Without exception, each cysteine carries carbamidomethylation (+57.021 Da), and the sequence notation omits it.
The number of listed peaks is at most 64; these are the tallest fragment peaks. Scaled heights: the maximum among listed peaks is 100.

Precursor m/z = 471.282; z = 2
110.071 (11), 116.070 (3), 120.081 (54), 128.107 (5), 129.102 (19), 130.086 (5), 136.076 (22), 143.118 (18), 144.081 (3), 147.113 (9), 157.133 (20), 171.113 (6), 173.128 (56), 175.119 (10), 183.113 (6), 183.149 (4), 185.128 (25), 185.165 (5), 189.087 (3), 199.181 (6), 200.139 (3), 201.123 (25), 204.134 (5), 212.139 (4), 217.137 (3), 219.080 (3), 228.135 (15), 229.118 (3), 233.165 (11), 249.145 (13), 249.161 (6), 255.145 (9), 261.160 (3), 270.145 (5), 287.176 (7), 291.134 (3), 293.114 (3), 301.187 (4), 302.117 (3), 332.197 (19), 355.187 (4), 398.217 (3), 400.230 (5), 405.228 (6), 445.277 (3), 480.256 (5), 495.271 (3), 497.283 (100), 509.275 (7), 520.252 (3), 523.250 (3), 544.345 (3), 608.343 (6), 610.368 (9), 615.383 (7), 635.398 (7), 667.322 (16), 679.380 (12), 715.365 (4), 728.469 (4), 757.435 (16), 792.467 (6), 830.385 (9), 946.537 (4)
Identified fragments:
- 497.28: y5
- 120.08: imm(F)
- 185.13: b2
- 157.13: a2
- 332.20: b3
- 757.44: y7
- 249.15: y5 2+
- 233.17: int. LF-CO
- 175.12: y1
- 610.37: y6
- 255.15: y2-NH3
- 480.26: y5-NH3
- 400.23: y4
- 261.16: int. LF
- 445.28: b4
Shortlist:
* ALFIPGAPR | 99%
Calculated monoisotopic mass: 940.5494 Da
Share of listed intensity explained: 44%
Measured neutral mass: 940.549 Da
Specificity: one end was not made by the enzyme
Order not fixed by the main ion series: A1-L2, G6-P8

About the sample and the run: Enzyme: trypsin. Instrument used: Orbitrap Exploris 480. Fragmentation used: HCD.